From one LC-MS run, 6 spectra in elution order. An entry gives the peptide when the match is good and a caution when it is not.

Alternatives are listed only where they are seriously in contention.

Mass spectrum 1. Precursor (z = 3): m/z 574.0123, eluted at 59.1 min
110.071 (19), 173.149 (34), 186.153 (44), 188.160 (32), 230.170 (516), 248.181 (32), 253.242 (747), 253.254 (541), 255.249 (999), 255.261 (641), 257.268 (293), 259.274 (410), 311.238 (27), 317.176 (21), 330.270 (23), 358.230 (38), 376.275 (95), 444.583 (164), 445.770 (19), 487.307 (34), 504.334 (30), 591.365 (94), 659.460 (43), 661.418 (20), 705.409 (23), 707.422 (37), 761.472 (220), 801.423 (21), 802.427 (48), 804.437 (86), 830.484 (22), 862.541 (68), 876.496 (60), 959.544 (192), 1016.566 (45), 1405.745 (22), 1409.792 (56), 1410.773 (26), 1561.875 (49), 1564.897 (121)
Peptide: [+229.1629]-QK[+229.1629]EN[+0.9840]GISQK[+229.1629]
Match confidence: strong, 90%
Competing matches: none
Molecular formula: C66[13C]12H133N16[15N]3O23
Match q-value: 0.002
Marked peaks:
- whole tag, 230.170
- b(1), 358.230
- y(1), 376.275
- y(2)-NH3, 487.307
- y(2), 504.334
- y(3), 591.365
- y(5), 761.472
- y(6), 876.496
- b(4), 959.544
- b(5), 1016.566

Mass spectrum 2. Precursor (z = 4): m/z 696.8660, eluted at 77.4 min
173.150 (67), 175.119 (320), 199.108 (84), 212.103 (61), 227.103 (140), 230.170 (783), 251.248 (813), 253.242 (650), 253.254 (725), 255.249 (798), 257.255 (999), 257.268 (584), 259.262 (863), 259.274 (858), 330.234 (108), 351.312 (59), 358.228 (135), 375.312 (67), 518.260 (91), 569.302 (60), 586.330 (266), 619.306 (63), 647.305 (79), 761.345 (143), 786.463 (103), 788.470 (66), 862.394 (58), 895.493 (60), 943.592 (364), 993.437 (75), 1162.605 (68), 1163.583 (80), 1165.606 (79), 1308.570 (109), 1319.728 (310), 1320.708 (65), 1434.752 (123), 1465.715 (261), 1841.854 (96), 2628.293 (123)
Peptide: [+229.1629]-QC[+57.0215]ENTMK[+229.1629]N[+0.9840]NFDK[+229.1629]PNTVR
Match confidence: very strong, 98%
Competing matches: none
Molecular formula: C109[13C]12H197N30[15N]3O37S2
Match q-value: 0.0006
Marked peaks:
- y(1), 175.119
- whole tag, 230.170
- a(1), 330.234
- b(1), 358.228
- b(2), 518.260
- y(5)-NH3, 569.302
- y(5), 586.330
- a(3), 619.306
- b(3), 647.305
- b(4), 761.345
- b(5), 862.394
- y(6), 943.592
- b(6), 993.437
- y(9), 1319.728
- y(10), 1434.752
- b(8), 1465.715
- b(11), 1841.854

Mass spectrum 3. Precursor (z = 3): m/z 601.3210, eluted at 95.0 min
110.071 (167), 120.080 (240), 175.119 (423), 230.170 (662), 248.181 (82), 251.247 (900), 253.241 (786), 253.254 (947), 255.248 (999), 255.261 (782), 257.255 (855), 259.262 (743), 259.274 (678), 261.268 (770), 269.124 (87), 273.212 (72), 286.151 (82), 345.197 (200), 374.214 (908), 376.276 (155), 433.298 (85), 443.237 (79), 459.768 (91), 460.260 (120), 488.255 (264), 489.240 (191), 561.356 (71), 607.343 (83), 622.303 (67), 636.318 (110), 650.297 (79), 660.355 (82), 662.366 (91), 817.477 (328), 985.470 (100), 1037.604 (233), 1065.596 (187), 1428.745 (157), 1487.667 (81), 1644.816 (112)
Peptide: [+229.1629]-DK[+229.1629]DTFFTN[+0.9840]AQR
Match confidence: very strong, 98%
Competing matches: none
Molecular formula: C74[13C]8H126N18[15N]2O25
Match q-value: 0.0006
Protein match: Anoctamin (MGAL_10B007630, A0A8B6D6T7)
Marked peaks:
- imm. F, 120.080
- y(1), 175.119
- whole tag, 230.170
- y(2)-NH3, 286.151
- b(1), 345.197
- y(3), 374.214
- b(4)++, 459.768
- y(4), 489.240
- b(3), 817.477
- y(8), 985.470
- a(5), 1037.604
- b(5), 1065.596
- b(8), 1428.745

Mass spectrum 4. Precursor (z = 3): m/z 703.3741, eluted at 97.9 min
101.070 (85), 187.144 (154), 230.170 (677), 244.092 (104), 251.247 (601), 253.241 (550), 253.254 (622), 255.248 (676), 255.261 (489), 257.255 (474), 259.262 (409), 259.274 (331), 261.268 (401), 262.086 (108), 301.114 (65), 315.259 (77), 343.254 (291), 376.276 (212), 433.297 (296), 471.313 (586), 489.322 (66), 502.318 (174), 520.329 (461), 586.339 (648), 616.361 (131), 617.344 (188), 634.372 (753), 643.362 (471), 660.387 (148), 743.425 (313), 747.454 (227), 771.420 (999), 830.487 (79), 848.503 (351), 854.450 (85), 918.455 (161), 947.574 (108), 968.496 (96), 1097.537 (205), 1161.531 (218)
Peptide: [+229.1629]-LQN[+0.9840]GQM[+15.9949]NEVTLNSGK[+229.1629]
Match confidence: very strong, 99%
Competing matches: none
Molecular formula: C82[13C]8H152N22[15N]2O31S
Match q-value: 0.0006
Protein match: Hemicentin (MGAL_10B047027, A0A8B6FU41)
Marked peaks:
- imm. Q, 101.070
- whole tag, 230.170
- int QN[+0.9840], 244.092
- int M[+15.9949]N, 262.086
- int QN[+0.9840]G, 301.114
- a(1), 315.259
- b(1), 343.254
- y(1), 376.276
- y(2), 433.297
- b(2), 471.313
- y(3)-H2O, 502.318
- y(3), 520.329
- b(3), 586.339
- y(4)-H2O, 616.361
- y(4)-NH3, 617.344
- y(4), 634.372
- b(4), 643.362
- a(5), 743.425
- y(5), 747.454
- b(5), 771.420
- y(6)-H2O, 830.487
- y(6), 848.503
- b(6), 918.455
- y(7), 947.574
- b(7)-CH4SO, 968.496
- b(8)-CH4SO, 1097.537
- b(8), 1161.531

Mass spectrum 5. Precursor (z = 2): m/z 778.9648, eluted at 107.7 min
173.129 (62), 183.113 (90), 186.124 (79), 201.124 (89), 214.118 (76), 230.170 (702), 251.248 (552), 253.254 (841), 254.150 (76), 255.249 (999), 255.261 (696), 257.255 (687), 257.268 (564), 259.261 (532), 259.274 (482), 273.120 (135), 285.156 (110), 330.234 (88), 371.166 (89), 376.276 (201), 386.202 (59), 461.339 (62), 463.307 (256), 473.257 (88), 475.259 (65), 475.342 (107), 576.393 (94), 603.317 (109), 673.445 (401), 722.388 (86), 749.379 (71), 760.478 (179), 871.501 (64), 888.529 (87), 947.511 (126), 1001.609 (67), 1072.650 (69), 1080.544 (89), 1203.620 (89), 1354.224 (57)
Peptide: LSANVALQSPISK[+229.1629]
Match confidence: very strong, 99%
Competing matches: none
Molecular formula: C66[13C]4H122N17[15N]O21
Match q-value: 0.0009
Marked peaks:
- a(2), 173.129
- b(2)-H2O, 183.113
- b(2), 201.124
- whole tag, 230.170
- b(3)-H2O, 254.150
- y(1), 376.276
- b(4), 386.202
- y(2), 463.307
- y(3), 576.393
- y(4), 673.445
- y(5), 760.478
- y(6)-NH3, 871.501
- y(6), 888.529
- y(7), 1001.609
- y(8), 1072.650

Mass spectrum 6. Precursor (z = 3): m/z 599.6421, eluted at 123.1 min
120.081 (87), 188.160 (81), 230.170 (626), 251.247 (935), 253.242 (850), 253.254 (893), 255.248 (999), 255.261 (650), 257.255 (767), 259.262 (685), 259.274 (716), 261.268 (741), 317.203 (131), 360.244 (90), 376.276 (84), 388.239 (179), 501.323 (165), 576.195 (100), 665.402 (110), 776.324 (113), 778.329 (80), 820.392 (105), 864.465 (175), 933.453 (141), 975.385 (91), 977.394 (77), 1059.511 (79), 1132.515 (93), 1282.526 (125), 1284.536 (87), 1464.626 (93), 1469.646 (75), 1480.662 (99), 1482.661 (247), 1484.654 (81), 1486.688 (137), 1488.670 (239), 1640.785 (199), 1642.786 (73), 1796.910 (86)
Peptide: [+229.1629]-SALTFDMDTTSK[+229.1629] + a sodium ion in place of a proton (+21.982 Da) (site open)
Match confidence: weak, 40%
Competing matches: none
Marked peaks:
- imm. F, 120.081
- whole tag, 230.170
- b(1), 317.203
- a(2), 360.244
- y(1), 376.276
- b(2), 388.239
- b(3), 501.323
- y(4), 665.402
- b(6), 864.465
- y(6), 933.453
- b(8), 1132.515
- prec, 1796.910

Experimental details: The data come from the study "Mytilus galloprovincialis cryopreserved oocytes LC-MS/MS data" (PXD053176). Origin (species): Mytilus galloprovincialis. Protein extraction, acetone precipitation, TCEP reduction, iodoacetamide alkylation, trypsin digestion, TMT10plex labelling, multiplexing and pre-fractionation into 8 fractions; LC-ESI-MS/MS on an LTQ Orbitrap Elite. Sample conditions: material: oocytes; multiplexed conditions: seawater control, DMSO 1.5 M, ethylene glycol 1.5 M, each cryoprotectant with flash freezing or monitored slow freezing; fraction: 4. For digestion, trypsin was used. The mass spectrometer used for acquisition was LTQ Orbitrap Elite.